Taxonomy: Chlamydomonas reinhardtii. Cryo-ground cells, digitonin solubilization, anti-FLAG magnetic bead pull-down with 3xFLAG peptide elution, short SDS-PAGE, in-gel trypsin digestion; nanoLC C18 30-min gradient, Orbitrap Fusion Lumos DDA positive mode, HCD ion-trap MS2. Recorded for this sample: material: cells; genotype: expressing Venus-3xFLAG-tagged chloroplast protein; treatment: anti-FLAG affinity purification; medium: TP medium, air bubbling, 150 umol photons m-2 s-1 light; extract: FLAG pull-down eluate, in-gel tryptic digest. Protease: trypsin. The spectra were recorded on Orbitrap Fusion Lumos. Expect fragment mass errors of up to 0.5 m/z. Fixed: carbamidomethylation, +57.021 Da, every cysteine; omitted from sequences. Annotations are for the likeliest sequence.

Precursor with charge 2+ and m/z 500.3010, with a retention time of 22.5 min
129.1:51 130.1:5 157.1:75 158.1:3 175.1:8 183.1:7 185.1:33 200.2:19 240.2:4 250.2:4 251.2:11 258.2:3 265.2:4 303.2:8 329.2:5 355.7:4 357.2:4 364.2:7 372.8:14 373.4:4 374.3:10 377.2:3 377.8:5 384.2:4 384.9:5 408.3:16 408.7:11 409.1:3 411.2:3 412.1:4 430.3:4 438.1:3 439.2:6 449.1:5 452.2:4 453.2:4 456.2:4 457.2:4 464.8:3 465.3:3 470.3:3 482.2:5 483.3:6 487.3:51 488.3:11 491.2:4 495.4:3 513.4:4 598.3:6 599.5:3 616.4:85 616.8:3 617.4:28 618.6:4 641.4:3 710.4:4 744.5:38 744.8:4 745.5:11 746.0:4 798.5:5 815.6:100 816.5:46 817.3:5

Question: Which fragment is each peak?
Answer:
* 175.1 = y1 +R
* 303.2 = y2 +Q
* 374.3 = y3 +A
* 487.3 = y4 +L
* 616.4 = y5 +E
* 744.5 = y6 +K
* 372.8 = y6^2+
* 815.6 = y7 +A
* 408.3 = y7^2+
* 185.1 = b2 +AI
* 513.4 = b5 +AKE
* 470.3 = y4-NH3
* 798.5 = y7-NH3
* 495.4 = b5-H2O
* 157.1 = a2
* 488.3 = y4 isotope
* 816.5 = y7 isotope

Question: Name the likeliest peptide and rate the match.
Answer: AIAKELAQR, probability 0.99

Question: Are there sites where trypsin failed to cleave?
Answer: The chain stayed uncut after K4, which makes 1.

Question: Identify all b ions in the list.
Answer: b2 and b5.

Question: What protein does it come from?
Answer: 60S ribosomal protein L7a (CHLRE_12g529651v5, A0A2K3D4Q4), residues 182 to 190.